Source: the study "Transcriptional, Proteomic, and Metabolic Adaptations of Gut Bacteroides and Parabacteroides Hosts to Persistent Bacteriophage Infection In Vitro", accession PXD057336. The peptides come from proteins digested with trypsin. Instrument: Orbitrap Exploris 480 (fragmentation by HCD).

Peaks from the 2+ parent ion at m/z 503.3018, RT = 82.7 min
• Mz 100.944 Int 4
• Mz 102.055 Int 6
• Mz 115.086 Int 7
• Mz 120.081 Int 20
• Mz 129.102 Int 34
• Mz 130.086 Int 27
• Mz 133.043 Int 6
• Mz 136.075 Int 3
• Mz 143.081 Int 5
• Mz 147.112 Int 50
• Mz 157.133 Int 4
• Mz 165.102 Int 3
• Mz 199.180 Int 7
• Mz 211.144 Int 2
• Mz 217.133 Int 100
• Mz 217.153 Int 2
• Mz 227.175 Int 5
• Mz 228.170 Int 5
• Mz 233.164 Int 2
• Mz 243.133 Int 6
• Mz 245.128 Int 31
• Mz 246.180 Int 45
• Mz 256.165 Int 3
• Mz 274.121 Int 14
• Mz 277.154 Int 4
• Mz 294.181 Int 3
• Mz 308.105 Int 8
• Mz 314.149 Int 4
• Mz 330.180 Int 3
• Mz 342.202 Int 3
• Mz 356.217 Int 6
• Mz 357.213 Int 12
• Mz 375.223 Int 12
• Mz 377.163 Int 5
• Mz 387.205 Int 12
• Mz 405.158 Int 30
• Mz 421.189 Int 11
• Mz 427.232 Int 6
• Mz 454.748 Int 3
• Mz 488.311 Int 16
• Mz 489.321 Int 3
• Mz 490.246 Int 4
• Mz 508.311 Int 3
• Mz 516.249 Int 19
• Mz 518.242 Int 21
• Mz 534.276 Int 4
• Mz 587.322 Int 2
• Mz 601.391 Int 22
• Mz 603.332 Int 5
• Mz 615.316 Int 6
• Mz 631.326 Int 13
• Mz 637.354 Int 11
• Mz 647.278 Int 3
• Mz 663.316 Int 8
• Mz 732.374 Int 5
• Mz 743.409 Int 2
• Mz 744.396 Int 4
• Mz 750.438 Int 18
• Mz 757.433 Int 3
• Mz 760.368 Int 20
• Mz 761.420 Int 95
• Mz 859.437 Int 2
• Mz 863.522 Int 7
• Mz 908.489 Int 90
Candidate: AAIIETLFK 99%
Error: -1.6 ppm | Backbone bonds with an ion: 6 of 8 | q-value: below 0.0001 | Order taken from the database: T6-L7
Fragment ions: 102.06 = imm. E, 115.09 = a_2+, 120.08 = imm. F, 129.10 = y_1-H2O+, 130.09 = y_1-NH3+, 143.08 = b_2+, 147.11 = y_1+, 228.17 = a_3+, 256.17 = b_3+, 277.15 = y_2-NH3+, 294.18 = y_2+, 508.31 = y_4+, 637.35 = y_5+, 750.44 = y_6+, 863.52 = y_7+